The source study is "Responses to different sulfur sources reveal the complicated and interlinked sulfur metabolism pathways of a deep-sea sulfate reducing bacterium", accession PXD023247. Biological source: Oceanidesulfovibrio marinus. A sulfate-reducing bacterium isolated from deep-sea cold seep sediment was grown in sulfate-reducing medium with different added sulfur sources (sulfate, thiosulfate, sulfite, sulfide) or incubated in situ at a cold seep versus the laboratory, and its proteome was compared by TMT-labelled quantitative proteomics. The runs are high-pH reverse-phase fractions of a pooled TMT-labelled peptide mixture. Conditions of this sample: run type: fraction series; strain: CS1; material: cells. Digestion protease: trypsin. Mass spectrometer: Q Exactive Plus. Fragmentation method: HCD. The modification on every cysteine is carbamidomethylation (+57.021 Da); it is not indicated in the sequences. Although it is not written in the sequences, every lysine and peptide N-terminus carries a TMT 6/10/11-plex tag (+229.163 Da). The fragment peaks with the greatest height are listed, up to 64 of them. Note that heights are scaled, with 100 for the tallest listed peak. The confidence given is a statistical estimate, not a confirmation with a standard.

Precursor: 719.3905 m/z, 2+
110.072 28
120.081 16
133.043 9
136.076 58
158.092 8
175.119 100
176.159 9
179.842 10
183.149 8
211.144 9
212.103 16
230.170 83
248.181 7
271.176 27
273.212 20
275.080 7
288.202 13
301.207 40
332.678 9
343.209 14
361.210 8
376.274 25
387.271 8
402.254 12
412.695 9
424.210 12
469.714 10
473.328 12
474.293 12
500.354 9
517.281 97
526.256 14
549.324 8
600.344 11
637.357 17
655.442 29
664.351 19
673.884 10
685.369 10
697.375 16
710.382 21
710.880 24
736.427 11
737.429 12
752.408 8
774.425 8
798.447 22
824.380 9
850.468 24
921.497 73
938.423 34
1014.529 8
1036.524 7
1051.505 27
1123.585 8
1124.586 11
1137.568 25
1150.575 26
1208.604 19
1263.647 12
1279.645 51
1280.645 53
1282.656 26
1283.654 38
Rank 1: ATDFCNLVIR (99%)
Modifications: only the fixed ones; Elemental formula: C60[13C]4H105N16[15N]O18S; Share of listed intensity explained: 52%; Cleavages seen: 9 of 9; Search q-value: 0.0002; Measured neutral mass: 1436.766 Da; Order not fixed by the main ion series: none
Matched peaks:
110.072 28 ?
120.081 16 imm F
133.043 9 imm C(cam)
136.076 58 ?
158.092 8 y1-NH3
175.119 100 y1
176.159 9 ?
179.842 10 ?
183.149 8 ?
211.144 9 ?
212.103 16 ?
230.170 83 whole tag
248.181 7 ?
271.176 27 y2-NH3
273.212 20 a1
275.080 7 internal CN
288.202 13 y2
301.207 40 b1
332.678 9 ?
343.209 14 ?
361.210 8 ?
376.274 25 ?
387.271 8 y3
402.254 12 b2
412.695 9 ?
424.210 12 ?
469.714 10 ?
473.328 12 ?
474.293 12 ?
500.354 9 y4
517.281 97 b3
526.256 14 ?
549.324 8 ?
600.344 11 ?
637.357 17 ?
655.442 29 ?
664.351 19 b4
673.884 10 ?
685.369 10 ?
697.375 16 ?
710.382 21 p-H2O^2+
710.880 24 p-NH3^2+
736.427 11 ?
737.429 12 ?
752.408 8 ?
774.425 8 y6
798.447 22 ?
824.380 9 b5
850.468 24 ?
921.497 73 y7
938.423 34 b6
1014.529 8 ?
1036.524 7 y8
1051.505 27 b7
1123.585 8 ?
1124.586 11 ?
1137.568 25 y9
1150.575 26 b8
1208.604 19 ?
1263.647 12 ?
1279.645 51 ?
1280.645 53 ?
1282.656 26 ?
1283.654 38 ?